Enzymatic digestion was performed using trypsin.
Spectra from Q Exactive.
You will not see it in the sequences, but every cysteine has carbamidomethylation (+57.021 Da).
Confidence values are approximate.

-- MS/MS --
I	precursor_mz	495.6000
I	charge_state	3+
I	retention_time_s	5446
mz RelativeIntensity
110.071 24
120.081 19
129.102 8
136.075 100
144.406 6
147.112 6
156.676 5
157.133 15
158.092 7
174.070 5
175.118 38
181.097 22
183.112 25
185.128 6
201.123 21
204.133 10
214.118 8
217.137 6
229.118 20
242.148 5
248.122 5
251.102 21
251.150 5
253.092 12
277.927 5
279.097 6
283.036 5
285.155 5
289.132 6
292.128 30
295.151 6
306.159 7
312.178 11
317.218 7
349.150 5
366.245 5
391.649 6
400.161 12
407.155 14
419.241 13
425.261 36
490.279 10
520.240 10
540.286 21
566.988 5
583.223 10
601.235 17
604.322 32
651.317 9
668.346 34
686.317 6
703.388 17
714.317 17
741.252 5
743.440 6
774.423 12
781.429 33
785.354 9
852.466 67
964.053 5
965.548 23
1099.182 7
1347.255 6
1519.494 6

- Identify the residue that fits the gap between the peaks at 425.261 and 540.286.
  Difference 115.025, in line with aspartate (D) (residue mass 115.027).

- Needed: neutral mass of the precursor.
  In daltons, 1483.778, from (m/z − 1.00728) × 3.

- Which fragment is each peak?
  175.118  y(1)
312.178  y(2)
425.261  y(3)
540.286  y(4)
668.346  y(5)
781.429  y(6)
852.466  y(7)
965.548  y(8)
229.118  b(2)
520.240  b(4)
158.092  y(1)-NH3
295.151  y(2)-NH3
651.317  y(5)-NH3
201.123  a(2)
157.133  internal IA-CO
185.128  internal IA
242.148  internal QI
251.102  internal DY-CO
251.150  internal LH
279.097  internal DY
292.128  internal YQ
407.155  internal DYQ
110.071  imm H
136.075  imm Y

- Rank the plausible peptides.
  LDYQIALQDLHR [99%]

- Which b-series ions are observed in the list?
  b2 and b4.